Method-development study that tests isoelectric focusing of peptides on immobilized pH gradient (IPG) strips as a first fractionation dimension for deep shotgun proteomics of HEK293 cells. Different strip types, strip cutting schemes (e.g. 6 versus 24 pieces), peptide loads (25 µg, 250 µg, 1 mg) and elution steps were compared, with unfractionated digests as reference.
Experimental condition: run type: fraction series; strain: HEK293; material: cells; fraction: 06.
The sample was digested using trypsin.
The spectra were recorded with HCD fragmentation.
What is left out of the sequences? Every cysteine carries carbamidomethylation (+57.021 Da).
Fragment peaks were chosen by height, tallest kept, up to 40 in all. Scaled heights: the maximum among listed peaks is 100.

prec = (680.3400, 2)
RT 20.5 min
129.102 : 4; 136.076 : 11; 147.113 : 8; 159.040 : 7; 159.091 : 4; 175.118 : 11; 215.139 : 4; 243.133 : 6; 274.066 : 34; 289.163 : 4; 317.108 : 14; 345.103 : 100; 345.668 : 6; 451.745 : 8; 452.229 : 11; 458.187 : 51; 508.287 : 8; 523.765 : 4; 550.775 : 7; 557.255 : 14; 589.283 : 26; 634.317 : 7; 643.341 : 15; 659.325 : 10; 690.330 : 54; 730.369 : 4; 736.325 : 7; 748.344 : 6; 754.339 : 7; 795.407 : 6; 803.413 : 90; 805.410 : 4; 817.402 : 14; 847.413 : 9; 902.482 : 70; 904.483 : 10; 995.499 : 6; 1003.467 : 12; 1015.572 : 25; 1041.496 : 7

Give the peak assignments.
175.118 [y1+ +R], 289.163 [y2+ +N], 452.229 [y3+ +Y], 589.283 [y4+ +H], 690.330 [y5+ +T], 345.668 [y5++], 803.413 [y6+ +I], 902.482 [y7+ +V], 451.745 [y7++], 1015.572 [y8+ +L], 508.287 [y8++], 159.040 [b1+ +[Carbamyl]-D], 274.066 [b2+ +D], 345.103 [b3+ +A], 458.187 [b4+ +L], 557.255 [b5+ +V], 317.108 [a3+], 215.139 [int. IT], 136.076 [Y immonium]

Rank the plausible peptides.
1. [Carbamyl]-DDALVITHYNR (99%)

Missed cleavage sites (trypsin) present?
Count: 0.

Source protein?
Zinc finger protein ZPR1 (ZPR1, O75312), residues 214 to 224.

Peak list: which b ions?
b1, b2, b3, b4 and b5.